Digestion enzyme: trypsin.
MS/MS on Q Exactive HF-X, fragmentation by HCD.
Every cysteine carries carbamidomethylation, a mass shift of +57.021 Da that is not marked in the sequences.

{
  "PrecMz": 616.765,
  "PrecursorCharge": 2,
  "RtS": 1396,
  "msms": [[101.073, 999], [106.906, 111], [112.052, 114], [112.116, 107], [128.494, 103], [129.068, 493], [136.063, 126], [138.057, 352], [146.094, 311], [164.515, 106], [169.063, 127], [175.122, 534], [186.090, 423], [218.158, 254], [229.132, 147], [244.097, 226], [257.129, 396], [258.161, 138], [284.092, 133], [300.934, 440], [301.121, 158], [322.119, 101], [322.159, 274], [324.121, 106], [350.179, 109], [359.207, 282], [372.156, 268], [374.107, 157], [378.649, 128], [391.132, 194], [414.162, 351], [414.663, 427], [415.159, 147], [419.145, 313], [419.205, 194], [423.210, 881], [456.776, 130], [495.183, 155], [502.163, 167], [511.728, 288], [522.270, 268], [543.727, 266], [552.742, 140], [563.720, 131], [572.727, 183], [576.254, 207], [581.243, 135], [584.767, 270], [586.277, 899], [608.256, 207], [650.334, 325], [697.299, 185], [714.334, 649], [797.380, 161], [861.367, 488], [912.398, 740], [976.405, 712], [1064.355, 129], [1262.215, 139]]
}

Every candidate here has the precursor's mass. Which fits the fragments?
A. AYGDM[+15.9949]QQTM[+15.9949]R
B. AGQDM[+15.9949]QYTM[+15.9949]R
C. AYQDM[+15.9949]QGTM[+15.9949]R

Choose B, AGQDM[+15.9949]QYTM[+15.9949]R. How many b and y ions does each candidate match? 3 for A, 10 for B and 3 for C.

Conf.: firm, 99%
Fragment ions: 101.073 is a(2), 586.277 is y(4), 423.210 is y(3), 912.398 is y(7)-64, 976.405 is y(7), 714.334 is y(5), 175.122 is y(1), 129.068 is b(2), 861.367 is y(6), 186.090 is internal-GQ, 257.129 is b(3), 650.334 is y(5)-64, 359.207 is y(3)-64, 322.159 is y(2), 584.767 is prec-64^2, 372.156 is b(4), 543.727 is y(8)-18^2, 244.097 is internal-QD, 608.256 is prec-17^2, 391.132 is internal-QDM[+15.9949], 697.299 is y(5)-17, 572.727 is y(9)-17^2, 502.163 is b(5)-17, 301.121 is internal-GQD, 229.132 is a(3), 552.742 is y(8)^2, 258.161 is y(2)-64, 581.243 is y(9)^2